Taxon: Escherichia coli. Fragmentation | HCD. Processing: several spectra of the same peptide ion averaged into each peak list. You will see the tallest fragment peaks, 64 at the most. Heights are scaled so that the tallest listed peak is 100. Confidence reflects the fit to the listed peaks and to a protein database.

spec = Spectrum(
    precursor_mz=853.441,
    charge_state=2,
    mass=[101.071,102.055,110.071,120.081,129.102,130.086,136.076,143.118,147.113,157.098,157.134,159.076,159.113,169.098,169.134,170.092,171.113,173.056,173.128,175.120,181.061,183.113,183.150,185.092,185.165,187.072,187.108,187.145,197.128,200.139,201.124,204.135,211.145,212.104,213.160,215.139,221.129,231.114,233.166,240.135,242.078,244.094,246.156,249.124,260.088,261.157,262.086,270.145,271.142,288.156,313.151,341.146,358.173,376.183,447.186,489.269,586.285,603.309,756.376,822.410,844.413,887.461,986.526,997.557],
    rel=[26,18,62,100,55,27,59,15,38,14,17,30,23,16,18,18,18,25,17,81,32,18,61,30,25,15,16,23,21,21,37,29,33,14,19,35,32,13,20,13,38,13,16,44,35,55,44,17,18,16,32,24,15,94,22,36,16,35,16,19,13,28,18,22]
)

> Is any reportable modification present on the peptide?
Yes. Modification list: deamidation on N14.

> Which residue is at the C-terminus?
Residue: lysine (K).

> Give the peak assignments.
- y1 +K, 147.113
- y2 +G, 204.135
- y3 +G, 261.157
- y4 +N[Deamidated], 376.183
- y5 +L, 489.269
- y6 +N, 603.309
- y9 +GNI, 887.461
- y10 +V, 986.526
- b2 +GD, 173.056
- b3 +S, 260.088
- y1-18, 129.102
- y1-17, 130.086
- y2-17, 187.108
- y4-18, 358.173
- y6-17, 586.285
- b3-18, 242.078
- b4-18, 341.146
- internal SVT-18, 270.145
- internal VGN, 271.142
- internal SVT, 288.156
- F immonium, 120.081

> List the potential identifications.
GDSVTFIVGNINLN[Deamidated]GGK, 0.99

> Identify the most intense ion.
That peak, m/z 120.081, is F immonium: the immonium ion of phenylalanine.

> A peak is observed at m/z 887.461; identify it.
mz=887.461; ion=y9; description=the last 9 residues (GNINLNGGK), charge 1+

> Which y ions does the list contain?
y1, y2, y3, y4, y5, y6, y9 and y10.